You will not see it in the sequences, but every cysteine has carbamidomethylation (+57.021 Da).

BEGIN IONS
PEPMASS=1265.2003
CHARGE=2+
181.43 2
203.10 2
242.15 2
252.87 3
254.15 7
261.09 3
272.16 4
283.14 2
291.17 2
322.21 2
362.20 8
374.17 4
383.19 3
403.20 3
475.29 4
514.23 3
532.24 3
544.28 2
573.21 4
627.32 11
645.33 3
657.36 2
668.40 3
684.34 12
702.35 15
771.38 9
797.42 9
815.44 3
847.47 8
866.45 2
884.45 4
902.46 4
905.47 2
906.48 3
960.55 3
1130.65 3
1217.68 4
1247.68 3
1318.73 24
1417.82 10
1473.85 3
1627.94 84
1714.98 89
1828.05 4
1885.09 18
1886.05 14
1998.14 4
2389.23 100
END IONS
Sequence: GTLMELGISPIVTSGLIMQLLAGSK (confidence 99%)
Modifications: none
Formula: C112H197N27O34S2
Error: -3.8 ppm
Share of listed intensity explained: 69%
Bonds covered: 16 of 24
Order not shown by the fragments: G1-L3, P10-I11, G15-L16, M18-L20, G23-K25
Interpreted peaks: 242.15: int. QL; 254.15: b3-18; 261.09: int. ME; 272.16: b3; 291.17: y3; 362.20: y4; 374.17: int. LME; 403.20: b4; 475.29: y5; 514.23: b5-18; 532.24: b5; 627.32: b6-18; 645.33: b6; 684.34: b7-18; 702.35: b7; 797.42: b8-18; 815.44: b8; 847.47: y8; 884.45: b9-18; 902.46: b9; 960.55: y9; 1130.65: y11; 1217.68: y12; 1318.73: y13; 1417.82: y14; 1627.94: y16; 1714.98: y17; 1828.05: y18; 1885.09: y19; 1998.14: y20

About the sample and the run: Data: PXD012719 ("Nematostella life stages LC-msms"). The sample was sourced from Nematostella vectensis. Protein cleavage by trypsin. Mass spectrometer used: Q Exactive. These are deconvoluted peaks, so an ion of higher charge, the precursor included, can appear at its 1+ m/z.